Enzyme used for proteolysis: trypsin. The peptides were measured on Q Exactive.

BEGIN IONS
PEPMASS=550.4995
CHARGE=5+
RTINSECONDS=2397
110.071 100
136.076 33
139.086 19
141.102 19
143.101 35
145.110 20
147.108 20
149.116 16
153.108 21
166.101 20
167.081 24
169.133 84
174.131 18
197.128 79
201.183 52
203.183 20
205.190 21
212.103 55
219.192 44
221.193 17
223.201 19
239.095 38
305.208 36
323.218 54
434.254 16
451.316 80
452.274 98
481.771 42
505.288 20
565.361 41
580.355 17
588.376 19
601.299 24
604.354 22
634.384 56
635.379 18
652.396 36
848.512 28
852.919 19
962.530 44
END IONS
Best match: (+304.21)-FLSPVVPNYDNVHPNYHK(+304.21)
ID confidence: near certain, 99%
Formula: C114[13C]14H190N32[15N]2O33
Precursor mass error: -1.2 ppm
Intensity explained: 60%
Ions assigned: [(110.071, "immonium H"), (136.076, "immonium Y"), (169.133, "internal PV-CO"), (197.128, "internal PV"), (212.103, "internal PN"), (305.208, "tag ion"), (451.316, "y1"), (452.274, "b1"), (481.771, "y5++"), (565.361, "b2"), (588.376, "y2"), (601.299, "y12+++"), (634.384, "b3-H2O"), (652.396, "b3"), (848.512, "b5"), (852.919, "y11++"), (962.530, "y5")]